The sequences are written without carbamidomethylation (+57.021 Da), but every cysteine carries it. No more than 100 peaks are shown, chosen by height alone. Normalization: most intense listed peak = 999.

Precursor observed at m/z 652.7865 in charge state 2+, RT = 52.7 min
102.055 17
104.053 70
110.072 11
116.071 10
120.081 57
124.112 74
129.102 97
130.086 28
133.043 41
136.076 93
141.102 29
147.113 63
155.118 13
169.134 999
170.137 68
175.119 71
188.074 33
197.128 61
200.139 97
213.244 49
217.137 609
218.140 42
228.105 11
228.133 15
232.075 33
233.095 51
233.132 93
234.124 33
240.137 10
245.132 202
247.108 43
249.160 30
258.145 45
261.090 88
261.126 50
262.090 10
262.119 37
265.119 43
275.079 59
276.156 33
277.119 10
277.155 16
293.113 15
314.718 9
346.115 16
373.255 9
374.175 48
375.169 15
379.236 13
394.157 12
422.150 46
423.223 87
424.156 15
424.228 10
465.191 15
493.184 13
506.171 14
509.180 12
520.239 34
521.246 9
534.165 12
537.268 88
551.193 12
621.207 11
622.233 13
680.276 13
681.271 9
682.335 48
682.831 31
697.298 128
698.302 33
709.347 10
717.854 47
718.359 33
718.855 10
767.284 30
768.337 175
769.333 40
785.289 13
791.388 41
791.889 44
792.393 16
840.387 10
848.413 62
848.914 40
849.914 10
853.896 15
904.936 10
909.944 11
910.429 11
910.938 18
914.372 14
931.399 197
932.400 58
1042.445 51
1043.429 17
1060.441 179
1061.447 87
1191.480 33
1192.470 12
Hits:
* LMEYACNFEK 0.99
Elemental formula: C57H85N13O18S2; Monoisotopic mass: 1303.5577 Da; Explained intensity: 55%; Measured neutral mass: 1303.558 Da; Residues whose order the peaks leave open: none
Ions assigned:
m/z 147.113: y1
m/z 276.156: y2
m/z 423.223: y3
m/z 537.268: y4
m/z 697.298: y5
m/z 768.337: y6
m/z 931.399: y7
m/z 1060.441: y8
m/z 1191.480: y9
m/z 245.132: b2
m/z 374.175: b3
m/z 129.102: y1-H2O
m/z 130.086: y1-NH3
m/z 258.145: y2-H2O
m/z 520.239: y4-NH3
m/z 680.276: y5-NH3
m/z 914.372: y7-NH3
m/z 217.137: a2
m/z 232.075: internal AC
m/z 233.095: internal ME-CO
m/z 234.124: internal NF-CO
m/z 261.090: internal ME
m/z 262.119: internal NF
m/z 265.119: internal EY-CO
m/z 275.079: internal CN
m/z 277.119: internal FE
m/z 293.113: internal EY
m/z 346.115: internal ACN
m/z 422.150: internal CNF
m/z 424.156: internal MEY
m/z 493.184: internal ACNF
m/z 509.180: internal YACN
m/z 551.193: internal CNFE
m/z 102.055: imm E
m/z 104.053: imm M
m/z 120.081: imm F
m/z 133.043: imm C(cam)
m/z 136.076: imm Y
m/z 218.140: a2 13C
m/z 424.228: y3 13C
m/z 521.246: y4-NH3 13C
m/z 698.302: y5 13C
m/z 932.400: y7 13C
m/z 1061.447: y8 13C

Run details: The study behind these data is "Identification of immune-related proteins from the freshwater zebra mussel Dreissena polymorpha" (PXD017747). organism=Dreissena polymorpha. The proteins were cleaved with trypsin. The measurements were made on Q Exactive HF.